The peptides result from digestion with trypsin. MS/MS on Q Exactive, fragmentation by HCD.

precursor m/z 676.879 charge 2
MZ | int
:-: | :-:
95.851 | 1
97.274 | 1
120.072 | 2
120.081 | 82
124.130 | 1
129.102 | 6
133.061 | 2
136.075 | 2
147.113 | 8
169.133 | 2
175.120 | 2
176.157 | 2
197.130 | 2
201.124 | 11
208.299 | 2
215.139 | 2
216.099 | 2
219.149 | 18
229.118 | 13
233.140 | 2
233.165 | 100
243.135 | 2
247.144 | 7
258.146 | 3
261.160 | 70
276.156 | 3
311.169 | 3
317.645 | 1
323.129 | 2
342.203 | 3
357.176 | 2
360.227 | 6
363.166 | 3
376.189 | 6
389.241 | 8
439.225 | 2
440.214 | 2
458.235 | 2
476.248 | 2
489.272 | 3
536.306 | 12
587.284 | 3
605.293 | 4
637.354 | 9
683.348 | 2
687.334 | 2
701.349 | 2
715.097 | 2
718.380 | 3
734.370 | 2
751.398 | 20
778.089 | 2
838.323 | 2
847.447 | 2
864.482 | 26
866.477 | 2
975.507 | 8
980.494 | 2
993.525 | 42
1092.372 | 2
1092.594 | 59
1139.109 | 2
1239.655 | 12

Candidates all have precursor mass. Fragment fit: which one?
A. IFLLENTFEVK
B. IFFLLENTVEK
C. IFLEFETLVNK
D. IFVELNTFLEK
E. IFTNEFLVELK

D fits best. In terms of matched b and y ions, the counts are 4 for A, 5 for B, 6 for C, 13 for D and 7 for E.

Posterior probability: 99%
Peak identities: 233.165: a_2; 120.081: immonium F; 261.160: b_2; 1092.594: y_9; 993.525: y_8; 864.482: y_7; 751.398: y_6; 219.149: internal FV-28; 229.118: internal VE; 536.306: y_4; 1239.655: y_10; 201.124: internal VE-28; 637.354: y_5; 389.241: y_3; 975.507: y_8-18; 147.113: y_1; 247.144: internal FV; 376.189: internal FVE; 360.227: b_3; 129.102: y_1-18; 276.156: y_2; 489.272: b_4; 342.203: internal VEL; 363.166: internal NTF; 258.146: y_2-18; 476.248: internal LNTF; 734.370: y_6-17; 215.139: internal EL-28; 216.099: internal NT; 243.135: internal EL; 357.176: internal ELN